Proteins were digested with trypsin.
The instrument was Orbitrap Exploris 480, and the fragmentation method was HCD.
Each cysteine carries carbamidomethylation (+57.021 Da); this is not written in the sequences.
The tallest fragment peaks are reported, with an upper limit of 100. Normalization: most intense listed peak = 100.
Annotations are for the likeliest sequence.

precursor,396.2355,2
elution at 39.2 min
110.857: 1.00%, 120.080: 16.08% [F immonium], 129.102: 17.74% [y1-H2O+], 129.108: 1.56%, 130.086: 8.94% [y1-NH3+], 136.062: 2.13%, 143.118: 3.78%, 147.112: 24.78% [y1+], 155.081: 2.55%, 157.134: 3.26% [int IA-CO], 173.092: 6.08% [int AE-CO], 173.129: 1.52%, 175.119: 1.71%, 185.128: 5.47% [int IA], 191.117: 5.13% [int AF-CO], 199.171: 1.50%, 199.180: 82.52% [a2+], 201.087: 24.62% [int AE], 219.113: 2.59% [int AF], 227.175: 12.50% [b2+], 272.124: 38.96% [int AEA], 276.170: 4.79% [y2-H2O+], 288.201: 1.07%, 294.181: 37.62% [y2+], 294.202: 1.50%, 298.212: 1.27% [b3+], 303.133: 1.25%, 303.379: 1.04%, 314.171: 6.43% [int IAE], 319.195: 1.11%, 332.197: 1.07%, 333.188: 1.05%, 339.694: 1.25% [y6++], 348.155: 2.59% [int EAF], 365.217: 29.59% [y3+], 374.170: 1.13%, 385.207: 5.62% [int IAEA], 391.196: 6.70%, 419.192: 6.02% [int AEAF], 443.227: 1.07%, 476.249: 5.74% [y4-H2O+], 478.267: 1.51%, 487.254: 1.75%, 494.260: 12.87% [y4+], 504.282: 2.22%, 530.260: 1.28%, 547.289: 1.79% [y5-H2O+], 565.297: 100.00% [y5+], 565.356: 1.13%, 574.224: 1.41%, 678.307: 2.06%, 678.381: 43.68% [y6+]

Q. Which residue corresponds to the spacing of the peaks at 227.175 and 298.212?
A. The observed gap, 71.037, agrees with the residue mass of alanine (A), 71.037.

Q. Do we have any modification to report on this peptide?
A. Modifications to report: none.

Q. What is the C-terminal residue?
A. Lysine, symbol K.

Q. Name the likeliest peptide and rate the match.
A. IIAEAFK
Probability: 99%